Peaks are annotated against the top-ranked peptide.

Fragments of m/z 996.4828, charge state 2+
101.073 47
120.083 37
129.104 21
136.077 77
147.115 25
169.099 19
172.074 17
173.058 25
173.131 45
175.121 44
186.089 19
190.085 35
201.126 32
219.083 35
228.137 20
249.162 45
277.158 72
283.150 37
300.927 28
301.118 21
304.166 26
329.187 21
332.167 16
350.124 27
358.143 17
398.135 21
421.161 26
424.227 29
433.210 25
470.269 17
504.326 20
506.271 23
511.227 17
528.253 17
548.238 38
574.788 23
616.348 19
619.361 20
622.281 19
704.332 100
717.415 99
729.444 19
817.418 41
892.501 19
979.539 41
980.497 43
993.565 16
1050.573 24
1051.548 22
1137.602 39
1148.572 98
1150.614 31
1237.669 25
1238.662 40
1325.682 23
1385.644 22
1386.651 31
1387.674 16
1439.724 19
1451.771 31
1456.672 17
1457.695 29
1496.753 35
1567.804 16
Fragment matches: y1 147.115; y4 506.271; y5 619.361; y11 1237.669; y1-H2O 129.104; a2 283.150; imm F 120.083; imm Y 136.077
Interpretation: YFDNNTSGM(ox)ITLLEVMK
P(correct): 90%
Modified residues: oxidation on M9
Monoisotopic mass: 1990.9380 Da
Precursor error: +6.5 ppm
Explained intensity: 13%
Bonds covered: 4 of 16

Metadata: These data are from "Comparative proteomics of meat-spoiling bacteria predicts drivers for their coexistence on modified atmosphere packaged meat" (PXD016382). Sample details: material: bacterial cells; medium: meat simulation medium; time: exponential growth phase. Proteins were digested with trypsin. Measured on Q Exactive HF-X (HCD).